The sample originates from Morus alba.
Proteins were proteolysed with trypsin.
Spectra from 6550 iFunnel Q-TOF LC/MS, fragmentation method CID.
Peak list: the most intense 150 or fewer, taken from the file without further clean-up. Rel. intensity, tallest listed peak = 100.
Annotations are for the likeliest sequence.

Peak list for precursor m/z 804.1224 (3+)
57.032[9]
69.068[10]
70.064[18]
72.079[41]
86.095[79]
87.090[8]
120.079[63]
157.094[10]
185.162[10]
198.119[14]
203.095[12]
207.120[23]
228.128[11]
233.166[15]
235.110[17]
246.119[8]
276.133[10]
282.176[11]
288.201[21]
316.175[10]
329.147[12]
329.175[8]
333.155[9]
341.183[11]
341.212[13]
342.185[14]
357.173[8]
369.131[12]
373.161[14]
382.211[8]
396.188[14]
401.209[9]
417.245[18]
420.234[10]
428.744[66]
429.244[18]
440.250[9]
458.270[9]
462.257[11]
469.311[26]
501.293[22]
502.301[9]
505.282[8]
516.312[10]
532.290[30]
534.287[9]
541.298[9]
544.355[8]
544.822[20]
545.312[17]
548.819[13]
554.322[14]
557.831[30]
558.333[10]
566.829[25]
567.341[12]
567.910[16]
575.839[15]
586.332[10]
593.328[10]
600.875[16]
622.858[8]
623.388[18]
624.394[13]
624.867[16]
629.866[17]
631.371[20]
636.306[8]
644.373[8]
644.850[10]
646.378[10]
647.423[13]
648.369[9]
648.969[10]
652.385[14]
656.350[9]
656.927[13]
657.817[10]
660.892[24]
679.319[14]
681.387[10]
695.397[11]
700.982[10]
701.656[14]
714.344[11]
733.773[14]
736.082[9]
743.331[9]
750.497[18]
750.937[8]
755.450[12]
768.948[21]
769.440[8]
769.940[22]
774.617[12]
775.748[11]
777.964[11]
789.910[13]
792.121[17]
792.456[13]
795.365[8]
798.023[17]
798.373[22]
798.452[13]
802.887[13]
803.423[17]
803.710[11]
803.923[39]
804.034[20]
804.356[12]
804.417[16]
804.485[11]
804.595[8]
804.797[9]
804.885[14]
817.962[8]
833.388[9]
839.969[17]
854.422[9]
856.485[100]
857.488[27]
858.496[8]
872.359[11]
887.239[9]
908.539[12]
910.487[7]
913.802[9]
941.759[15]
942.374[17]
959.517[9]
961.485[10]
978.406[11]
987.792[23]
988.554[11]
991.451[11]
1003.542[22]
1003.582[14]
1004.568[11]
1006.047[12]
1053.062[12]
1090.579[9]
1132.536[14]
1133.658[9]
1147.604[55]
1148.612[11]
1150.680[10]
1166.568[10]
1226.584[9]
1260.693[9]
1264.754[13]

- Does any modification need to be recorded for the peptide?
  No reportable modification.

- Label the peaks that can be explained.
  * 288.201 = y2
* 417.245 = y3
* 631.371 = y5
* 856.485 = y7
* 428.744 = y7++
* 1003.542 = y8
* 1090.579 = y9
* 1147.604 = y10
* 1260.693 = y11
* 681.387 = y12++
* 469.311 = b4
* 750.497 = b7
* 1150.680 = b11
* 575.839 = b11++
* 660.892 = b13++
* 420.234 = y7-NH3++
* 516.312 = b10-H2O++
* 1133.658 = b11-NH3
* 566.829 = b11-H2O++
* 567.341 = b11-NH3++
* 623.388 = b12-H2O++
* 652.385 = b13-NH3++
* 695.397 = b14-H2O++
* 768.948 = b15-H2O++
* 769.440 = b15-NH3++
* 817.962 = b16-NH3++
* 988.554 = b19-H2O++
* 1053.062 = b20-H2O++
* 798.452 = precursor-NH3+++
* 440.250 = int(PQTL)
* 70.064 = imm P
* 86.095 = imm L/I
* 120.079 = imm F
* 429.244 = y7++ iso1
* 857.488 = y7 iso1
* 858.496 = y7 iso2
* 1148.612 = y10 iso1

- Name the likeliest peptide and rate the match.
  KLNLPALPTTTIGSFPQTLELR (90%)

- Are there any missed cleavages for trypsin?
  Number missed: 1, directly after K1.

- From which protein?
  5-methyltetrahydropteroyltriglutamate--homocysteine S-methyltransferase (A0A7M1Y783), residues 426 to 447; the same sequence is also encoded elsewhere (other genes: 1).

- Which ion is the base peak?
  The ion y7 accounts for m/z 856.485: the last 7 residues (PQTLELR), charge 1+.